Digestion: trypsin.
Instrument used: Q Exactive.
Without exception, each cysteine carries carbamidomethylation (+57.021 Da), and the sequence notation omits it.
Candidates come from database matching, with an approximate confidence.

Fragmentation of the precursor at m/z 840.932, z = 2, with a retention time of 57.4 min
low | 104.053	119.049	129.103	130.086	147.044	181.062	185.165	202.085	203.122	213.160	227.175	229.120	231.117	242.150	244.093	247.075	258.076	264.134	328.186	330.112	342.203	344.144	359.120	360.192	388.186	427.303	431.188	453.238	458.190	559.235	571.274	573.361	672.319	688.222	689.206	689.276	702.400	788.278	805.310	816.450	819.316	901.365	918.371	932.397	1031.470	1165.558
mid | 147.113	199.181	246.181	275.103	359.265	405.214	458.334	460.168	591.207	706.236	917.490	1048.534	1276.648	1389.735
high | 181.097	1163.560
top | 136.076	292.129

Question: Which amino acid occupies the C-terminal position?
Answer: That is lysine (K).

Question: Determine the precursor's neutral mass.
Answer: 1679.849 Da = 2 × (m/z − 1.00728).

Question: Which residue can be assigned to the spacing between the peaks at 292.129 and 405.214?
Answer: Gap: 113.085 | Match: leucine or isoleucine (L/I) | Residue mass: 113.084

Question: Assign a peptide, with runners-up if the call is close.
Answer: YQLIDMTNEDVLVK
Posterior probability: 99%

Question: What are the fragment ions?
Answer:
- 104.053: imm M
- 129.103: y1-H2O
- 130.086: y1-NH3
- 136.076: imm Y
- 147.113: y1
- 185.165: internal-VL-CO
- 199.181: internal-LI-CO
- 213.160: internal-VL
- 227.175: internal-LI
- 229.120: internal-ID
- 242.150: internal-QL
- 244.093: internal-NE
- 246.181: y2
- 247.075: internal-DM
- 264.134: a2
- 275.103: b2-NH3
- 292.129: b2
- 328.186: internal-DVL
- 342.203: internal-LID
- 344.144: internal-EDV
- 359.120: internal-NED
- 359.265: y3
- 388.186: b3-NH3
- 405.214: b3
- 458.190: internal-NEDV
- 458.334: y4
- 460.168: internal-TNED
- 573.361: y5
- 702.400: y6
- 816.450: y7
- 917.490: y8
- 1048.534: y9
- 1163.560: y10
- 1276.648: y11
- 1389.735: y12

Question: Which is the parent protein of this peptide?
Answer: Acetate kinase (ackA, S5ZP21, Treponema pedis), residues 15 to 28.

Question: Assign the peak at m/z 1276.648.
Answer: Assignment for m/z 1276.648: y11, i.e. the last 11 residues (IDMTNEDVLVK), charge 1+.